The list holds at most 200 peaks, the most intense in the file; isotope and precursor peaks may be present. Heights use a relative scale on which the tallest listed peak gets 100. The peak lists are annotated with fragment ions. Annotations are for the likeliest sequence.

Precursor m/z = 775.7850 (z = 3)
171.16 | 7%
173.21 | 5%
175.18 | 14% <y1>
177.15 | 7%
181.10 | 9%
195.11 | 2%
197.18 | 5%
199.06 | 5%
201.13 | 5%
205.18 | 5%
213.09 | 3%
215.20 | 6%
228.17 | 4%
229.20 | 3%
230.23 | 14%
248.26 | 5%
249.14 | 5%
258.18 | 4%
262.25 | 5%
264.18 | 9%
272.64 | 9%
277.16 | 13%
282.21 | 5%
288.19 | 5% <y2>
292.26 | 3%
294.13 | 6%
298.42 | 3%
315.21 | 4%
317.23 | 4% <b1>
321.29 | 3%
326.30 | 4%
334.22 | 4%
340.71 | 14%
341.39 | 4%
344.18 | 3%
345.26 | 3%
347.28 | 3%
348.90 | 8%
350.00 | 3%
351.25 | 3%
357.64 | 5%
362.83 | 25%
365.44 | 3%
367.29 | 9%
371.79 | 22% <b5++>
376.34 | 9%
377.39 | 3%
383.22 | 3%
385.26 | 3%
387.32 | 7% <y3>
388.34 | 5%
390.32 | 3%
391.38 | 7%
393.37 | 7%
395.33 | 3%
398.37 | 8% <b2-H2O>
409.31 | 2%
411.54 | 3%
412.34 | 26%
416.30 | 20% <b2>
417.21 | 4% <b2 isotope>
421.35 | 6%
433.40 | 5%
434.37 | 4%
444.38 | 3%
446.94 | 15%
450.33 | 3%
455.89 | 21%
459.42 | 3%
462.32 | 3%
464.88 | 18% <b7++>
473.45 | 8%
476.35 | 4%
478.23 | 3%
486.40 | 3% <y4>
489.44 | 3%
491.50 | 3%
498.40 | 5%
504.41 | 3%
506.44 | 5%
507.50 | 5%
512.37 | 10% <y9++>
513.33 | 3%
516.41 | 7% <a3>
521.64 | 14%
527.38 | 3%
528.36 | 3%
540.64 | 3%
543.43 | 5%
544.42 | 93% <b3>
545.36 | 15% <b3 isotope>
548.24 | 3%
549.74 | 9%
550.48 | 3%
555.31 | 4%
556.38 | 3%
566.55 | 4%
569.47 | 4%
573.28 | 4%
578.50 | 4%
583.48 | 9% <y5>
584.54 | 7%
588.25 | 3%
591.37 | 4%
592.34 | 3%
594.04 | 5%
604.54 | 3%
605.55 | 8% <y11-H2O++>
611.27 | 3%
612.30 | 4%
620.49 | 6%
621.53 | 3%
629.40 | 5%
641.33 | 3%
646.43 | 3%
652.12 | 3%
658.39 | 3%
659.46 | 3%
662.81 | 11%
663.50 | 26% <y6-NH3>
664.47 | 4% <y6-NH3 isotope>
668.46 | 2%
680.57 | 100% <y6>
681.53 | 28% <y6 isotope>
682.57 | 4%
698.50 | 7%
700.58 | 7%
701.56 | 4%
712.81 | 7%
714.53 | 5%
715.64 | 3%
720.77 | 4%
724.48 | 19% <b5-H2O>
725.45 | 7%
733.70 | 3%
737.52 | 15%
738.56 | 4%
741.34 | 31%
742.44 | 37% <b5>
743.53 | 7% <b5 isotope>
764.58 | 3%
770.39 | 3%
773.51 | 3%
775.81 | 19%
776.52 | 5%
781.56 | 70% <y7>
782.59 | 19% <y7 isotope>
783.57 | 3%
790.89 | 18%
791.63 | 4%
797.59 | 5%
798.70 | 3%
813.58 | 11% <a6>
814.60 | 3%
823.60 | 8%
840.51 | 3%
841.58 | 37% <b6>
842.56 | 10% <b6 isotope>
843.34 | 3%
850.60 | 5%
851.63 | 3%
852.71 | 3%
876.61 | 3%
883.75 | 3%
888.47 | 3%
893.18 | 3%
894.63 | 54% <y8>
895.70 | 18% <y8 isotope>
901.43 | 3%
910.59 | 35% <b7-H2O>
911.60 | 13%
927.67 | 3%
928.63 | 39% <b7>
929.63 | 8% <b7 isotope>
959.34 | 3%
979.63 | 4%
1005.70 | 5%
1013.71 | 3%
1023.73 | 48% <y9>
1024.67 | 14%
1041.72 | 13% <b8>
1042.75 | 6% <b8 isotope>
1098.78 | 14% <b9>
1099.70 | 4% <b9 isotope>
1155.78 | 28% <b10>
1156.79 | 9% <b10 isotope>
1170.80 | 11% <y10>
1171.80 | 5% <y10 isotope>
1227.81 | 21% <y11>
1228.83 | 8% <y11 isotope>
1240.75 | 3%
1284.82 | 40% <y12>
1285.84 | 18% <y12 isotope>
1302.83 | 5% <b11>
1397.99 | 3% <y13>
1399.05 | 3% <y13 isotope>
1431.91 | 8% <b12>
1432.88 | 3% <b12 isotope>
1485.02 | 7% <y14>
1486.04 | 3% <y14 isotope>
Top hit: [+229.1629]-SVQPTVSLGGFEITPPVVLR
Confidence: almost certain, 99%
Molecular formula: C104[13C]4H178N25[15N]O30; Calculated monoisotopic mass: 2324.3307 Da; Precursor mass error: +1.1 ppm; Bonds covered: 18 of 19; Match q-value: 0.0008; Taxon: Homo sapiens; Measured neutral mass: 2324.333 Da; Peptide ends: one end was not made by the enzyme

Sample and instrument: Organism(s): Homo sapiens. Protein digestion was performed with trypsin. Fragmentation by HCD; spectra measured on Orbitrap Fusion. Fragment tolerance: 0.5 m/z.